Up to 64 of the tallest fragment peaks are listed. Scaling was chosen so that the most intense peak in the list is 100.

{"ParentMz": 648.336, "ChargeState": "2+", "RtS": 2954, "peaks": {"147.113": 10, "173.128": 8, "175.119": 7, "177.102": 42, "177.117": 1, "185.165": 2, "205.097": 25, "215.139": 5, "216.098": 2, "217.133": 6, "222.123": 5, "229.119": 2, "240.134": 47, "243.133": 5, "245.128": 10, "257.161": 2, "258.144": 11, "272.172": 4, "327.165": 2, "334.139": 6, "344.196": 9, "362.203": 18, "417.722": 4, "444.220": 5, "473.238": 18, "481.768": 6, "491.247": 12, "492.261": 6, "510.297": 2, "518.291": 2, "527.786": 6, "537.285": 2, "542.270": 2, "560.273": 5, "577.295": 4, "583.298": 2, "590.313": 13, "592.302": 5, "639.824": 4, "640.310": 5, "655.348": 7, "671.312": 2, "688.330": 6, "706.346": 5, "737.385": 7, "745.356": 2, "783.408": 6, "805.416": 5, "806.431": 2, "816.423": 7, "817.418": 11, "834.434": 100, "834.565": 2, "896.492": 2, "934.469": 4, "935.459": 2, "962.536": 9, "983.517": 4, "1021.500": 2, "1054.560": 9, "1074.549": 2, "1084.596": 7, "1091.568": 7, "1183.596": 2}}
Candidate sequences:
- GFEKPFVESQK	0.99
Molecular formula: C60H90N14O18
Calculated monoisotopic mass: 1294.6558 Da
Bond coverage: 9 of 10
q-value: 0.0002
Source protein: Paternally-expressed gene 3 protein (Peg3, A0A8I5Y6D0)
Protein positions: 694-704
Precursor neutral mass: 1294.657 Da
Labelled peaks: 834.434 -> y7, 177.102 -> a2, 205.097 -> b2, 362.203 -> y3, 473.238 -> y4-H2O, 590.313 -> y5, 491.247 -> y4, 258.144 -> y2-NH3, 817.418 -> y7-NH3, 245.128 -> internal-PF, 147.113 -> y1, 962.536 -> y8, 344.196 -> y3-H2O, 737.385 -> y6, 1091.568 -> y9, 816.423 -> y7-H2O, 688.330 -> internal-PFVESQ, 334.139 -> b3, 217.133 -> internal-PF-CO, 481.768 -> y8 2+, 560.273 -> internal-PFVES, 706.346 -> b6, 805.416 -> b7, 444.220 -> b4-H2O, 639.824 -> precursor-NH3 2+, 934.469 -> b8, 417.722 -> y7 2+, 216.098 -> internal-SQ, 257.161 -> y2-H2O, 229.119 -> internal-VE, 1021.500 -> b9, 537.285 -> y9-H2O 2+, 542.270 -> b5-NH3, 1074.549 -> y9-NH3

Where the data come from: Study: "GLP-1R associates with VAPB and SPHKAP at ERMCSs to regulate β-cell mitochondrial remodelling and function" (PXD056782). Species: Rattus norvegicus. Sample conditions: material: beta cell line (insulinoma cells); extract: anti-FLAG co-immunoprecipitate, on-bead tryptic digest. Digestion enzyme: trypsin. Instrument: Q Exactive; fragmentation: HCD.